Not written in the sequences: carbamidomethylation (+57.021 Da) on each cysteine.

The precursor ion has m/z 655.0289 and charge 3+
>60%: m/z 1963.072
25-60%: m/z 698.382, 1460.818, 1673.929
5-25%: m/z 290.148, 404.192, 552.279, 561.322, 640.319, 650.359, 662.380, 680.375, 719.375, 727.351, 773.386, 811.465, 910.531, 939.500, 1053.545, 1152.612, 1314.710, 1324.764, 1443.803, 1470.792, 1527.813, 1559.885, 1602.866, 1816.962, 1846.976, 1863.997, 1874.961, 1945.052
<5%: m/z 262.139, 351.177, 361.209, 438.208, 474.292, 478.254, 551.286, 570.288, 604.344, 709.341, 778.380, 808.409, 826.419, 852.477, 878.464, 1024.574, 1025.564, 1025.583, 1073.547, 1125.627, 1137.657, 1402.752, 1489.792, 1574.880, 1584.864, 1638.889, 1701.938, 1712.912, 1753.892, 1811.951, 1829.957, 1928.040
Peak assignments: 262.14 y2 +DK, 361.21 y3 +V, 474.29 y4 +L, 561.32 y5 +S, 698.38 y6 +H, 811.47 y7 +L, 910.53 y8 +V, 1024.57 y9 +N, 1137.66 y10 +L, 662.38 y12(2+) +SV, 1460.82 y13 +H, 1559.89 y14 +V, 1673.93 y15 +N, 1864.00 y16 +W[Trp->Kynurenin], 290.15 b2 +VW[Trp->Kynurenin], 404.19 b3 +N, 640.32 b5 +VH, 727.35 b6 +S, 826.42 b7 +V, 939.50 b8 +L, 1053.55 b9 +N, 1152.61 b10 +V, 1402.75 b12 +LH, 1489.79 b13 +S, 1602.87 b14 +L, 1701.94 b15 +V, 1816.96 b16 +D, 680.38 y6-H2O, 1443.80 y13-NH3, 1846.98 y16-NH3, 709.34 b6-H2O, 808.41 b7-H2O, 1584.86 b14-H2O, 1574.88 a14, 1963.07 p, 351.18 int. NVH, 438.21 int. NVHS
Suggested sequence: VW[Trp->Kynurenin]NVHSVLNVLHSLVDK
ID confidence: strong
Monoisotopic mass: 1962.0687 Da | Precursor error: -1.9 ppm | Explained intensity: 78% | Protein: Eukaryotic translation initiation factor 3 subunit L (Eif3l, Q8QZY1) | Residues: 221-237 | Taxon: Mus musculus | Measured neutral mass: 1962.065 Da | Order not fixed by the main ion series: none

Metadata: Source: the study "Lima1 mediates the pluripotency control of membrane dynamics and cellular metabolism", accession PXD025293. Sampled organism(s): Mus musculus. Sample conditions: treatment: proximity-dependent biotinylation of Lima1 interactors; extract: anti-biotin antibody enrichment of biotinylated peptides. Cleavage enzyme: trypsin. The instrument in this experiment was timsTOF Pro. Fragment m/z values are singly charged equivalents where a charge could be assigned, and as recorded otherwise.